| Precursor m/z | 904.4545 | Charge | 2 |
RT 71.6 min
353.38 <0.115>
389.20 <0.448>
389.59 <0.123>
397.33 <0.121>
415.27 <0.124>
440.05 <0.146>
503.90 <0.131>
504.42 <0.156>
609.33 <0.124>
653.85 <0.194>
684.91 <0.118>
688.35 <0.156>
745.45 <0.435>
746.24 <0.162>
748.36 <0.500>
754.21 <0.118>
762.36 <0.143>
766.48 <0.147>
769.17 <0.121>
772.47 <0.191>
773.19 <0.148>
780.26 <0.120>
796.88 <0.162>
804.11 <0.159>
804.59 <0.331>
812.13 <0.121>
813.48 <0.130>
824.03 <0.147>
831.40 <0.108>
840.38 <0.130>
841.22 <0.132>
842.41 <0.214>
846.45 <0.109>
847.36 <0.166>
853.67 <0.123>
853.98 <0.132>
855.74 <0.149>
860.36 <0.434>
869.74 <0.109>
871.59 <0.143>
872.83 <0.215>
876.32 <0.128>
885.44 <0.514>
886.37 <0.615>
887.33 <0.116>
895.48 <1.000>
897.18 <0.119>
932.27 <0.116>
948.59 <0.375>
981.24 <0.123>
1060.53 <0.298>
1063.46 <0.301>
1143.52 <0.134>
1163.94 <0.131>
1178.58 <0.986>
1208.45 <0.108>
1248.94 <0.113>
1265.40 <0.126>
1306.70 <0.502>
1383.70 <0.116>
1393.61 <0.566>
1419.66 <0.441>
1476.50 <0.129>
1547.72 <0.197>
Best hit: SITISKDDTVMLDGAGGK
Certainty: 0.99
Mods: none; Chemical formula: C75H130N20O29S; Monoisotopic mass: 1806.9033 Da; Error: -4.9 ppm; Bonds covered: 11 of 17; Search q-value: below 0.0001; Protein match: Uncharacterized protein (AB1Y20_020733, A0AB34JW33); Residues: 344-361; Precursor neutral mass: 1806.894 Da; Residues whose order the peaks leave open: S1-I2, T3-I4, M11-D13, G14-A15
Fragment assignments:
389.20 y(5)
748.36 y(8)
847.36 y(9)
948.59 y(10)
1063.46 y(11)
1178.58 y(12)
1306.70 y(13)
653.85 y(13) 2+
1393.61 y(14)
804.59 y(16) 2+
415.27 b(4)
745.45 b(7)
860.36 b(8)
1060.53 b(10)
1419.66 b(13)
1547.72 b(15)
831.40 b(17) 2+
842.41 b(8)-H2O
895.48 parent-H2O 2+

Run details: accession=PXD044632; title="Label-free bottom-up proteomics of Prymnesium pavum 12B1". Sample from Prymnesium parvum. Recorded for this sample: strain: 12B1; material: lyophilized cell pellet; extract: tryptic peptides (urea/SDS lysate). The proteins had been digested by trypsin. These are CID spectra acquired on Orbitrap Fusion. The fragment scans are low resolution (about ±0.5 m/z).